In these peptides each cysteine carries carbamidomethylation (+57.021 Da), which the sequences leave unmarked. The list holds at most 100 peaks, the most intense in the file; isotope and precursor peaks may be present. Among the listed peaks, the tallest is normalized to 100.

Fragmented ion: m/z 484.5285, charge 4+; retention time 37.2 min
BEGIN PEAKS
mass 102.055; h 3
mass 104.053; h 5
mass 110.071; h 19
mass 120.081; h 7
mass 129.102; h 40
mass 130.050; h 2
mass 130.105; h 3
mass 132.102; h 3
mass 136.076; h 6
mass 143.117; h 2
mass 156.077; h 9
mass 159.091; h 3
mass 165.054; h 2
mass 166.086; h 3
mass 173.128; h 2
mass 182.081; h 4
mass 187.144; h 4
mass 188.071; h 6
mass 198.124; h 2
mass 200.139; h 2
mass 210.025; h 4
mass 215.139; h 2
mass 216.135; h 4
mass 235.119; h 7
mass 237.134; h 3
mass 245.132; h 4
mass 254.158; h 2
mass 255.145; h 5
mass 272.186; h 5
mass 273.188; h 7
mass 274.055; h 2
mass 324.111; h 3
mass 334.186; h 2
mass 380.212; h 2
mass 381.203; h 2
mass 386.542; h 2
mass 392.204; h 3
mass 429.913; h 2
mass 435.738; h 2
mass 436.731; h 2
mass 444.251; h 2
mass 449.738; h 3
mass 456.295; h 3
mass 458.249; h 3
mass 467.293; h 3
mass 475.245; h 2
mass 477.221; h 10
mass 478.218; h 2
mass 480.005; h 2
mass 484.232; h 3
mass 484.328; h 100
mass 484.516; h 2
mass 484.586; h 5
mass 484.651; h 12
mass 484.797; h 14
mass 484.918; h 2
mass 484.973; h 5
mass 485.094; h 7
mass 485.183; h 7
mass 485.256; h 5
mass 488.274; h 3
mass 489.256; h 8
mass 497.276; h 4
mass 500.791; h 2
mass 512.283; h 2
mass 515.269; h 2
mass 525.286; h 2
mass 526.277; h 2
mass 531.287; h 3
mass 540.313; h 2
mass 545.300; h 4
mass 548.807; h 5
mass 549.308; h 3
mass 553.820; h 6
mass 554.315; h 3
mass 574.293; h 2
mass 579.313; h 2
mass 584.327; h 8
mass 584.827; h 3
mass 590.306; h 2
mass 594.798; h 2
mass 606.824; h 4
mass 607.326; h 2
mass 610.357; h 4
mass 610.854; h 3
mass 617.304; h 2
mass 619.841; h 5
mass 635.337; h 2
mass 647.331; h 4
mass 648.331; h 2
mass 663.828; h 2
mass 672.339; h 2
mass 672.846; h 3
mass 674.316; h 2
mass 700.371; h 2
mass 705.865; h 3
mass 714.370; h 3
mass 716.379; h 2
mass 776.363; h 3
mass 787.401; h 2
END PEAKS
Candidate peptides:
  SKSNKPIHTIILNPHVH - very high, 99%
Modified residues: none
Chemical formula: C87H143N27O23
Precursor mass error: -0.1 ppm
Intensity explained: 17%
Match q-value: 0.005
Source protein: Calcium/calmodulin-dependent protein kinase type II subunit delta (CAMK2D, Q13557)
Position in protein: 404-420
Peptide ends: one end was not made by the enzyme
Peak labels:
110.071  immonium H
156.077  y1
198.124  b2-H2O
216.135  b2
237.134  y2-H2O
245.132  y4++
255.145  y2
334.186  PHV internal
392.204  y3
488.274  b9-H2O++
489.256  y4
497.276  b9++
545.300  b5
553.820  b10++
610.357  b11++
610.854  b11++ isotope
716.379  y6

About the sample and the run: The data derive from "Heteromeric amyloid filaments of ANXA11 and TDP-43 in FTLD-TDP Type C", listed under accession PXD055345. The sample was sourced from Homo sapiens. The sample: material: prefrontal cortex, sarkosyl-insoluble filament extract; clinical group: FTLD-TDP type C; extract: sarkosyl-insoluble, chymotrypsin digest; fraction: 4. Digestion of the proteins employed chymotrypsin. Instrument and fragmentation method: Q Exactive Plus, HCD.